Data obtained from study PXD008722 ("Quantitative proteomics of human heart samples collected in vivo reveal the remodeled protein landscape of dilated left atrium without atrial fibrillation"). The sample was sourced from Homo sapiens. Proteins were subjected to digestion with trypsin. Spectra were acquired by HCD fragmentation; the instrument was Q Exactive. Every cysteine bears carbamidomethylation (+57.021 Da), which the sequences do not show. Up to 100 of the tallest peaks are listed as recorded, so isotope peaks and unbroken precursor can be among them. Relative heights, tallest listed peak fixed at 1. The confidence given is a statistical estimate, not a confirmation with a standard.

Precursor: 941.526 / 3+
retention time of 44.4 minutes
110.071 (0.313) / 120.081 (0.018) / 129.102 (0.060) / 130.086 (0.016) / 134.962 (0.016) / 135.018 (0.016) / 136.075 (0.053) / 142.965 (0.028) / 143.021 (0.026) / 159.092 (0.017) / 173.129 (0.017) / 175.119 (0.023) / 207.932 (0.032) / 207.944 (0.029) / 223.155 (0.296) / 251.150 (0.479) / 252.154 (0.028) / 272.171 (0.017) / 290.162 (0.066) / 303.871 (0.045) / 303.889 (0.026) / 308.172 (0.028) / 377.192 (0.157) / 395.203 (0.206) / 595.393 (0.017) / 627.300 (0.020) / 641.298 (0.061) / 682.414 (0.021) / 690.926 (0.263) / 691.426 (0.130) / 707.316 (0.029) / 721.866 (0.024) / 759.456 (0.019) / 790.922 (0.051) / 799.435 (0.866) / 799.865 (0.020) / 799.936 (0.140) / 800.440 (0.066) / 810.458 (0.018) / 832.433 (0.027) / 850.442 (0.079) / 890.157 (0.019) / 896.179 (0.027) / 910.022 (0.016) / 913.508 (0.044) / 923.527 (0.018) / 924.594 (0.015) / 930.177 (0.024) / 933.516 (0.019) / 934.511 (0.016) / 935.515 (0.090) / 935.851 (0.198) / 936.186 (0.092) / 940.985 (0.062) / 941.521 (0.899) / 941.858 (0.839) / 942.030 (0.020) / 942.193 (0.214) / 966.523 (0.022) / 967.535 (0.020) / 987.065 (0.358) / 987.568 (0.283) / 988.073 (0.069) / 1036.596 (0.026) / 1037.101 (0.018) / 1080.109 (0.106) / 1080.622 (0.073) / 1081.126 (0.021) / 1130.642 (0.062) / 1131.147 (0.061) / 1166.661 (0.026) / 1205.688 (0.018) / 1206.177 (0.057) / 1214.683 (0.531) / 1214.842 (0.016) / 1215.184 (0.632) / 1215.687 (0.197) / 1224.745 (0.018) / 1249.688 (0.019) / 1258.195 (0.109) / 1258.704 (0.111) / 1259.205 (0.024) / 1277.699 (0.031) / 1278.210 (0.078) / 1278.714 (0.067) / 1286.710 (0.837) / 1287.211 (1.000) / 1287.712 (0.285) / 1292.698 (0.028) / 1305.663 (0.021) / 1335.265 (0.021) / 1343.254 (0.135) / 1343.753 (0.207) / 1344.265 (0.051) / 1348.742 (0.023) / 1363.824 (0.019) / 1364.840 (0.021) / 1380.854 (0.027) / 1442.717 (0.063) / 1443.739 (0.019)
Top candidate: HLGSPATSVPGMGLHPPGPPLARPILPR
Probability: 0.99
Close rivals: n/a
Elemental formula: C128H208N38O32S | Calculated monoisotopic mass: 2821.5538 Da | Matched intensity: 82% | Backbone bonds with an ion: 14 of 27 | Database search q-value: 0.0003 | From protein: Endoplasmic reticulum junction formation protein lunapark (LNPK, Q9C0E8) | Neutral mass: 2821.556 Da | Residues whose order the peaks leave open: P5-A6, P10-G11, M12-L14, P16-R23, P24-L26
Peak assignments:
ion	m/z
y1 +R	175.12
y2 +P	272.17
y5 +PIL	595.39
y13	1380.85
y13 2+	690.93
y14 2+ +H	759.46
y17 2+ +MGL	910.02
y19 2+ +PG	987.07
y20 2+ +V	1036.60
y21 2+ +S	1080.11
y22 2+ +T	1130.64
y24 2+ +PA	1214.68
y25 2+ +S	1258.20
y26 2+ +G	1286.71
y27 2+ +L	1343.25
b2 +HL	251.15
b3 +G	308.17
b4 +S	395.20
b9	850.44
b14	1305.66
b15 +H	1442.72
b15 2+	721.87
y13-NH3	1363.82
y13-NH3 2+	682.41
y24-H2O 2+	1205.69
y24-NH3 2+	1206.18
y25-NH3 2+	1249.69
y26-H2O 2+	1277.70
y26-NH3 2+	1278.21
b3-H2O	290.16
b4-H2O	377.19
b9-H2O	832.43
a2	223.16
precursor-H2O 3+	935.52
precursor-NH3 3+	935.85
precursor 3+	941.52
H immonium	110.07
b2 isotope	252.15
y13 2+ isotope	691.43
precursor-NH3 3+ isotope	936.19
precursor 3+ isotope	941.86
precursor 3+ 2nd isotope	942.19
y19 2+ isotope	987.57
y19 2+ 2nd isotope	988.07
y20 2+ isotope	1037.10
y22 2+ isotope	1131.15
y24 2+ isotope	1215.18
y24 2+ 2nd isotope	1215.69
y25 2+ isotope	1258.70
y25 2+ 2nd isotope	1259.21
y26-NH3 2+ isotope	1278.71
y26 2+ isotope	1287.21
y26 2+ 2nd isotope	1287.71
y27 2+ isotope	1343.75
y27 2+ 2nd isotope	1344.27